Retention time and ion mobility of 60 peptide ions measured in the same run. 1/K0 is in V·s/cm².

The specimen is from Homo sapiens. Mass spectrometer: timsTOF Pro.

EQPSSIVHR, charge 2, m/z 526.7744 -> 1/K0 0.846, RT 19.2 min
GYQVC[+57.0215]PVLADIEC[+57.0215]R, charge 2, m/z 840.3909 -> 1/K0 1.063, RT 67.6 min
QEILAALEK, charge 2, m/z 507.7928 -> 1/K0 0.869, RT 52.1 min
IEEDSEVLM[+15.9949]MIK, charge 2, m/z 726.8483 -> 1/K0 1.023, RT 66.2 min
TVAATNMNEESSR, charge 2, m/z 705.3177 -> 1/K0 0.956, RT 22.5 min
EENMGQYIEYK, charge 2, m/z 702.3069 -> 1/K0 0.997, RT 46.6 min
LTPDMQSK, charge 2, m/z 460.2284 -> 1/K0 0.797, RT 21.6 min
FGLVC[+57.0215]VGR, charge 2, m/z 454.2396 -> 1/K0 0.820, RT 49.0 min
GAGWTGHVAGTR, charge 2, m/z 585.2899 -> 1/K0 0.919, RT 22.7 min
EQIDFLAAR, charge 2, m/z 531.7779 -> 1/K0 0.867, RT 54.7 min
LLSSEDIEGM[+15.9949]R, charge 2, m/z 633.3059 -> 1/K0 0.911, RT 39.4 min
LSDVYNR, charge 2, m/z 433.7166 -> 1/K0 0.785, RT 22.5 min
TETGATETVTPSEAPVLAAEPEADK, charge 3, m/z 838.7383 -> 1/K0 0.961, RT 57.5 min
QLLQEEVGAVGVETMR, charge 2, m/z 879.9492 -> 1/K0 1.094, RT 65.4 min
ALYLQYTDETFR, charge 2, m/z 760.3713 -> 1/K0 1.008, RT 64.1 min
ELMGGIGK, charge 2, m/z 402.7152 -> 1/K0 0.766, RT 34.4 min
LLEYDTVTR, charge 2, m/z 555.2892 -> 1/K0 0.888, RT 43.0 min
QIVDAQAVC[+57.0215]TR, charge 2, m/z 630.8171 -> 1/K0 0.919, RT 34.8 min
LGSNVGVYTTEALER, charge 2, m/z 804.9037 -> 1/K0 1.054, RT 54.8 min
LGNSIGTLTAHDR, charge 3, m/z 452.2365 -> 1/K0 0.790, RT 33.4 min
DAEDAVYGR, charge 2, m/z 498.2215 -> 1/K0 0.810, RT 27.5 min
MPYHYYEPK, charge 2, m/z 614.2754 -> 1/K0 0.941, RT 30.9 min
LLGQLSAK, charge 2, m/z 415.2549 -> 1/K0 0.789, RT 34.4 min
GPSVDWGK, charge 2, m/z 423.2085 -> 1/K0 0.766, RT 30.6 min
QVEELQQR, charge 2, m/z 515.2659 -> 1/K0 0.835, RT 19.9 min
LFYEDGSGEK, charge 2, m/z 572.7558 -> 1/K0 0.880, RT 35.0 min
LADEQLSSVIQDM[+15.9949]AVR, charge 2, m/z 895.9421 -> 1/K0 1.072, RT 61.7 min
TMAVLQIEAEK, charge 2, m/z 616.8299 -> 1/K0 0.945, RT 53.3 min
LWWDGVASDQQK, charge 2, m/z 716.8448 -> 1/K0 1.003, RT 61.0 min
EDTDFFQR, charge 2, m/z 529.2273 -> 1/K0 0.852, RT 42.3 min
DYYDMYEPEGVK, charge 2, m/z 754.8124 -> 1/K0 1.023, RT 55.8 min
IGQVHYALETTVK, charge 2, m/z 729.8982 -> 1/K0 1.020, RT 41.2 min
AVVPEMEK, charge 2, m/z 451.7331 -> 1/K0 0.788, RT 31.7 min
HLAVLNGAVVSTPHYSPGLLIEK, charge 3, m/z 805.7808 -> 1/K0 1.057, RT 68.4 min
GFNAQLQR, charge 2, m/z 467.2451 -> 1/K0 0.815, RT 25.2 min
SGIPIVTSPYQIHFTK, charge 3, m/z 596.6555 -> 1/K0 0.855, RT 68.9 min
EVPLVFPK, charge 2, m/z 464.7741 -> 1/K0 0.815, RT 57.7 min
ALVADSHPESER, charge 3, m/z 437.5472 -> 1/K0 0.812, RT 20.6 min
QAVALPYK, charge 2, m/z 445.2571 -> 1/K0 0.789, RT 37.8 min
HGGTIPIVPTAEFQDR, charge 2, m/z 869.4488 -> 1/K0 1.077, RT 56.8 min
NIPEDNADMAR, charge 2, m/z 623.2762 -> 1/K0 0.902, RT 30.1 min
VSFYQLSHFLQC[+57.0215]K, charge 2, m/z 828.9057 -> 1/K0 1.087, RT 74.2 min
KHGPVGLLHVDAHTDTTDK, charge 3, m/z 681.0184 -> 1/K0 0.863, RT 28.0 min
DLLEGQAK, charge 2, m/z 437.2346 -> 1/K0 0.795, RT 29.9 min
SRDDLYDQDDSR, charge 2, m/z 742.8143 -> 1/K0 0.984, RT 22.1 min
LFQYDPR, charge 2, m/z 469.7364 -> 1/K0 0.841, RT 40.5 min
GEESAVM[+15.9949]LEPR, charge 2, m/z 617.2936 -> 1/K0 0.896, RT 35.3 min
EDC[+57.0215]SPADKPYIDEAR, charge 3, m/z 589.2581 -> 1/K0 0.845, RT 32.9 min
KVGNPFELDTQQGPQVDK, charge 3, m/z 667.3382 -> 1/K0 0.867, RT 49.8 min
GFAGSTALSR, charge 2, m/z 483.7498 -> 1/K0 0.830, RT 31.8 min
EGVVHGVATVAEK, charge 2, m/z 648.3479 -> 1/K0 0.947, RT 29.0 min
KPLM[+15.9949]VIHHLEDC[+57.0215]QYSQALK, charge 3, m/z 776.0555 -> 1/K0 0.931, RT 43.0 min
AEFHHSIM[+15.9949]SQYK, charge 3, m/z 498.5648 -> 1/K0 0.794, RT 20.2 min
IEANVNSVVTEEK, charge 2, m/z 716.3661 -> 1/K0 0.981, RT 48.0 min
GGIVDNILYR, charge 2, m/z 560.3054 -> 1/K0 0.895, RT 61.7 min
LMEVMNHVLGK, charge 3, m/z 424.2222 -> 1/K0 0.758, RT 53.6 min
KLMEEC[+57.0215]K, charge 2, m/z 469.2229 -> 1/K0 0.807, RT 1.7 min
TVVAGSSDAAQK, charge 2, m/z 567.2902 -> 1/K0 0.849, RT 15.5 min
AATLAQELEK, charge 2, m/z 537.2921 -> 1/K0 0.870, RT 32.6 min
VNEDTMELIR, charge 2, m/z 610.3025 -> 1/K0 0.904, RT 48.8 min